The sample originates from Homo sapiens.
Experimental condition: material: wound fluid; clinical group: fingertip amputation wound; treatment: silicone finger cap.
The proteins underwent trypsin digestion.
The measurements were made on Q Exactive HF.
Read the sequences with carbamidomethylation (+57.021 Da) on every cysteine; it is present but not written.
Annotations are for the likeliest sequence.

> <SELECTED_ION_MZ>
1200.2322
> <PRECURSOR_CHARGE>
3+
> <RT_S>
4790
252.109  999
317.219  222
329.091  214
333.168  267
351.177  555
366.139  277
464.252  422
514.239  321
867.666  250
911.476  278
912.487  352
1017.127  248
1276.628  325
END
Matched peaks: y3 +GLK = 317.219 | y4 +M(ox) = 464.252 | b2 +HN = 252.109 | b3 +V = 351.177 | b4 +Y = 514.239 | b8 = 911.476 | b11 +TYT = 1276.628 | b3-H2O = 333.168
Sequences that fit:
1. HNVYINGITYTPVSSTNEKDM(ox)YSFLEDM(ox)GLK (uncertain)
Neutral mass: 3597.675 Da